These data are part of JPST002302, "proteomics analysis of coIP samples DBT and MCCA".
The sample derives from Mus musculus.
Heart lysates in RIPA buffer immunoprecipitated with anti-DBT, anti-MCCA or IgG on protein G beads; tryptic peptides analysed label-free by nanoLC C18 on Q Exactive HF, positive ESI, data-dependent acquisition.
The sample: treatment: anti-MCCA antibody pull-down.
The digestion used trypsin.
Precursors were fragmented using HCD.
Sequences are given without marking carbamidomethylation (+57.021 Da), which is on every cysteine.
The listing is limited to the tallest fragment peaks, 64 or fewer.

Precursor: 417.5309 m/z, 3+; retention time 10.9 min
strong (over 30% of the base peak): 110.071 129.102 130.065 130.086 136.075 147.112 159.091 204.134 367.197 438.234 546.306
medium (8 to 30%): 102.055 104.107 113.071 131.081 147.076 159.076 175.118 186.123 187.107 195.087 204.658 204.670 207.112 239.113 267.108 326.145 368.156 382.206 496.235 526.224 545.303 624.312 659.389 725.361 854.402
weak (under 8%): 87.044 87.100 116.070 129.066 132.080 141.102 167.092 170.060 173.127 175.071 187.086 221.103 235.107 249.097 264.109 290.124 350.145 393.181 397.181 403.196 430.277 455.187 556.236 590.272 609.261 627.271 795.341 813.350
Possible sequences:
#1 ASTHETWAYGK (confidence 99%)
Modified residues: none | Monoisotopic mass: 1249.5728 Da | Intensity explained: 71% | Backbone bonds with an ion: 10 of 10 | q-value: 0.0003 | Protein's organism: Mus musculus | Residues the ladder does not order: none
What each peak is: 204.13 = y2; 367.20 = y3; 129.10 = y1-H2O; 159.09 = imm W; 136.08 = imm Y; 110.07 = imm H; 438.23 = y4; 147.11 = y1; 130.09 = y1-NH3; 496.24 = y8++; 239.11 = internal-TH; 186.12 = y2-H2O; 131.08 = a2; 854.40 = y7; 267.11 = internal-HE; 725.36 = y6; 159.08 = b2; 368.16 = internal-THE; 624.31 = y5; 326.15 = internal-STH; 102.06 = imm E; 526.22 = b5; 207.11 = internal-AY-CO; 187.11 = y2-NH3; 627.27 = b6; 795.34 = b7-H2O; 813.35 = b7; 590.27 = y10++; 397.18 = b4; 609.26 = b6-H2O; 249.10 = internal-HE-H2O; 455.19 = internal-STHE; 350.15 = internal-THE-H2O; 235.11 = internal-AY; 221.10 = internal-TH-H2O